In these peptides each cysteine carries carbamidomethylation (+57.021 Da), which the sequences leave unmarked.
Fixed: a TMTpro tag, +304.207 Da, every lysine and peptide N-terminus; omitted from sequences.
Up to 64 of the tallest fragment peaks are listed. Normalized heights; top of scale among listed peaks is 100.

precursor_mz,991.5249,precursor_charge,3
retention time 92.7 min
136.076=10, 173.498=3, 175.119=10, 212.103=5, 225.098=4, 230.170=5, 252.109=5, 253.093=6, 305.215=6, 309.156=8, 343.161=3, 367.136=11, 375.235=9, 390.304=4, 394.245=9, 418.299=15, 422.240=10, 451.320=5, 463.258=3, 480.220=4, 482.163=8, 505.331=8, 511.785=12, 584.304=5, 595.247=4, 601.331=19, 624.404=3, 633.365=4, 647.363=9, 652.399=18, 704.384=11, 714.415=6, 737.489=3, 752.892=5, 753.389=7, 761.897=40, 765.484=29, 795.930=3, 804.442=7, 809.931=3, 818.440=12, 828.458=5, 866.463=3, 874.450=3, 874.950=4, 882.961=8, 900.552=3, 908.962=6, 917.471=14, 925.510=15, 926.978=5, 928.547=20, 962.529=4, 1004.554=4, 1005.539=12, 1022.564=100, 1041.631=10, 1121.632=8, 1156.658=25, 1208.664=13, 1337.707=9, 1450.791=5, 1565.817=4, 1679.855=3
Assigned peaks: 175.119 = y_1 +R | 375.235 = y_3 +SL | 601.331 = y_5 +PE | 714.415 = y_6 +L | 828.458 = y_7 +N | 925.510 = y_8 +P | 463.258 = y_8^2+ | 1022.564 = y_9 +P | 511.785 = y_9^2+ | 1121.632 = y_10 +V | 1208.664 = y_11 +S | 1337.707 = y_12 +E | 1450.791 = y_13 +L | 1565.817 = y_14 +D | 1679.855 = y_15 +N | 908.962 = y_16^2+ +H | 418.299 = b_1 +L | 505.331 = b_2 +S | 652.399 = b_3 +F | 765.484 = b_4 +L | 928.547 = b_5 +Y | 1041.631 = b_6 +L | 1156.658 = b_7 +D | 647.363 = b_8^2+ +H | 704.384 = b_9^2+ +N | 761.897 = b_10^2+ +D | 818.440 = b_11^2+ +L | 882.961 = b_12^2+ +E | 584.304 = y_5-NH3 | 1004.554 = y_9-H2O | 1005.539 = y_9-NH3 | 752.892 = b_10-H2O^2+ | 753.389 = b_10-NH3^2+ | 809.931 = b_11-NH3^2+ | 874.450 = b_12-NH3^2+ | 917.471 = b_13-H2O^2+ | 390.304 = a_1 | 624.404 = a_3 | 737.489 = a_4 | 900.552 = a_5 | 212.103 = internal-PN | 225.098 = internal-DH-CO | 252.109 = internal-HN | 253.093 = internal-DH | 309.156 = internal-PPN | 343.161 = internal-NDL | 367.136 = internal-DHN | 422.240 = internal-PPNL | 480.220 = internal-LDHN | 482.163 = internal-DHND | 136.076 = immonium Y | 305.215 = whole tag | 874.950 = b_12-NH3^2+ M+1
Putative IDs:
1. LSFLYLDHNDLESVPPNLPESLR (prob. 99%)
PTMs: only the fixed ones; Monoisotopic mass: 2971.5616 Da; Mass error: -2.9 ppm; Explained intensity: 92%; Bonds covered: 20 of 22; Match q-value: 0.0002; Protein: Mimecan (Ogn, A0ABK0M5J2); Position in protein: 321-343; Observed mass: 2971.553 Da; Stretches of unproven order: P19-E20, S21-L22

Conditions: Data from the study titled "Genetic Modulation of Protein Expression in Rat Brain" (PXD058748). Sample: Rattus norvegicus. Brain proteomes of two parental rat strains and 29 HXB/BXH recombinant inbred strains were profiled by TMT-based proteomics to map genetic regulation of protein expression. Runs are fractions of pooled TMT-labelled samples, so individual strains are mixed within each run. Peptides were generated by digestion with trypsin. Mass spectrometer Orbitrap Fusion, fragmentation HCD.